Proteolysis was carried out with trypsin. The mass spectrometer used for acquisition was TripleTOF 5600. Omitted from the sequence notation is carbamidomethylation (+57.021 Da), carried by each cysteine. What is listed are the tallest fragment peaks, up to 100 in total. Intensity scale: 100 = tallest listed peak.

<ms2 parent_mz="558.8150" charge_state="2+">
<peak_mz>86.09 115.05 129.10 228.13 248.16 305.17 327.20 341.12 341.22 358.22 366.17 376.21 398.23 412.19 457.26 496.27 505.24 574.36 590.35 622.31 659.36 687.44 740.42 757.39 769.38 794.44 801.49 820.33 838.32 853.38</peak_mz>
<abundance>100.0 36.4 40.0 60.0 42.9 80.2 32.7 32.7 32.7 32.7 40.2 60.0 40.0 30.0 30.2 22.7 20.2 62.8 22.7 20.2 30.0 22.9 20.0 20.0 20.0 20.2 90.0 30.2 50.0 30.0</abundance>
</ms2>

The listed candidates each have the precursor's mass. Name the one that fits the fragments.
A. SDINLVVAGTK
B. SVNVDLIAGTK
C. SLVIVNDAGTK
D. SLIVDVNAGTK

Answer: A
Compare the matched b and y ions: 5 for A, 2 for B, 2 for C and 2 for D.

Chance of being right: 99%
Labelled peaks: 248.16: y(2); 327.20: internal-NLV; 376.21: y(4); 412.19: b(4)-H2O; 574.36: y(6); 687.44: y(7); 794.44: b(8)-H2O; 801.49: y(8)